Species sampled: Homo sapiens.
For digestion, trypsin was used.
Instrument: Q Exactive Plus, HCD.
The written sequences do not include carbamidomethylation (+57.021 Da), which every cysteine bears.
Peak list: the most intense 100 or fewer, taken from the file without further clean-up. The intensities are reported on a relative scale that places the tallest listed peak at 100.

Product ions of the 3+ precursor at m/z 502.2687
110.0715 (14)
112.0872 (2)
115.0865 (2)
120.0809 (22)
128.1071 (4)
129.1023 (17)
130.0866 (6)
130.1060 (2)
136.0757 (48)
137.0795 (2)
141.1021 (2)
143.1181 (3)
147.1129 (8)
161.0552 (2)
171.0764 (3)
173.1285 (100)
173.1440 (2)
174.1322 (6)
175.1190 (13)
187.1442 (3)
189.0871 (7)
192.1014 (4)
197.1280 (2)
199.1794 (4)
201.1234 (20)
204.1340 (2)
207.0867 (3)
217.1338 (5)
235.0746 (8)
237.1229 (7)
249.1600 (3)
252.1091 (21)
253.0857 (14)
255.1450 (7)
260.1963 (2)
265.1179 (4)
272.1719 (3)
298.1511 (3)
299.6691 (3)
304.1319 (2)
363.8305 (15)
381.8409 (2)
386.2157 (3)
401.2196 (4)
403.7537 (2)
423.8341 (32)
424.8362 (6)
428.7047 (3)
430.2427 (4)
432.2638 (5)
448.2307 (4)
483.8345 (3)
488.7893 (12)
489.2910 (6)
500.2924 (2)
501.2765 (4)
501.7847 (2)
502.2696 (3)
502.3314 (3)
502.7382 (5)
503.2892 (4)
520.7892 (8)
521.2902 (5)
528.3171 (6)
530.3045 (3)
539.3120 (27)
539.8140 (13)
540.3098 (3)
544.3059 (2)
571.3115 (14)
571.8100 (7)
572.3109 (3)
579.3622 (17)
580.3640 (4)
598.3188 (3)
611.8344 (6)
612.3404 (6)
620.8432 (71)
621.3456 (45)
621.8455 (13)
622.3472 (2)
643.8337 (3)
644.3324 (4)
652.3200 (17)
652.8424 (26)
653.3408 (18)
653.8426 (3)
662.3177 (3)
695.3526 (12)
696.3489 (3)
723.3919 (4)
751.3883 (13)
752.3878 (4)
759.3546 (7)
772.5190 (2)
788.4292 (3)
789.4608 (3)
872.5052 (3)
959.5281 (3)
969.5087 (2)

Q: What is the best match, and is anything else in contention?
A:
- SLYTSM[+15.9949]ARPPLPR: 99%

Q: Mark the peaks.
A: 112.09 = imm(R-NH3), 136.08 = imm(Y), 137.08 = imm(Y) iso1, 173.13 = a2, 174.13 = a2 iso1, 175.12 = y1, 201.12 = b2, 255.15 = y2-NH3, 272.17 = y2, 403.75 = y7(2+), 488.79 = y9-CH4SO(2+), 489.29 = y9-CH4SO(2+) iso1, 502.27 = precursor(3+), 520.79 = y9(2+), 521.29 = y9(2+) iso1, 539.31 = y10-CH4SO(2+), 539.81 = y10-CH4SO(2+) iso1, 571.31 = y10(2+), 571.81 = y10(2+) iso1, 572.31 = y10(2+) iso2, 579.36 = y5, 580.36 = y5 iso1, 620.84 = y11-CH4SO(2+), 621.35 = y11-CH4SO(2+) iso1, 621.85 = y11-CH4SO(2+) iso2, 622.35 = y11-CH4SO(2+) iso3, 643.83 = y11-H2O(2+), 644.33 = y11-NH3(2+), 652.84 = y11(2+), 653.34 = y11(2+) iso1, 653.84 = y11(2+) iso2

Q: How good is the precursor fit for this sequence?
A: The expected m/z is 502.2695, making the error -1.7 ppm.

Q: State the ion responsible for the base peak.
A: The peak at m/z 173.1285 belongs to a2, i.e. the first 2 residues (SL), charge 1+, minus CO.